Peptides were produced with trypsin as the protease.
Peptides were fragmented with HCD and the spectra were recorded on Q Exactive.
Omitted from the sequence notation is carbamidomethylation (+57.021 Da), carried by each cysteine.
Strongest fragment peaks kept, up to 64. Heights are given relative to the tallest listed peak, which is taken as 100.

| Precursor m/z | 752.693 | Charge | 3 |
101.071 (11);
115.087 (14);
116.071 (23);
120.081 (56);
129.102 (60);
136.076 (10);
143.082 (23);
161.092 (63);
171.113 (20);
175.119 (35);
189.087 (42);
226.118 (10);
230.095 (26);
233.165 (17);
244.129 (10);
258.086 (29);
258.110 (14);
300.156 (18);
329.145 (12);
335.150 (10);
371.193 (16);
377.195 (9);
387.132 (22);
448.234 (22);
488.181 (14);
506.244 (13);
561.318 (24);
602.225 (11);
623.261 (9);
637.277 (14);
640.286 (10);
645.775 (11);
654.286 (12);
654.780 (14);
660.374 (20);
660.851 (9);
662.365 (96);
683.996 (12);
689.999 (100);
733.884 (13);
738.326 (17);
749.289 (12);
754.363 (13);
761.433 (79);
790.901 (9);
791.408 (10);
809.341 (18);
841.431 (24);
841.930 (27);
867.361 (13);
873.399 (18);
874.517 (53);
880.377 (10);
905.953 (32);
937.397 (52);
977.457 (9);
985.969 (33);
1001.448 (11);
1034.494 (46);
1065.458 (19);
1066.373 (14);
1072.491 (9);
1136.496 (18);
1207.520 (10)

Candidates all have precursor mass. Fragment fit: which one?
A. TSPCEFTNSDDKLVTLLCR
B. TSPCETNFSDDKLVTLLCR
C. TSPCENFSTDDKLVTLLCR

The answer is B. The matched b and y ions number 12 for A, 14 for B and 12 for C.

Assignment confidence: very strong
Explained peaks:
ion	m/z
y1	175.119
y2	335.150
y3	448.234
y4	561.318
y5	662.365
y6	761.433
y7	874.517
y12++	733.884
y13++	790.901
y14++	841.431
y15++	905.953
y16++	985.969
y17++	1034.494
y17+++	689.999
b2	189.087
y16-NH3++	977.457
a2	161.092
DK internal	244.129
PCE internal	387.132
PCET internal	488.181
PCETN internal	602.225
PCETNF internal	749.289
Imm-F	120.081
y13++ isotope	791.408
y14++ isotope	841.930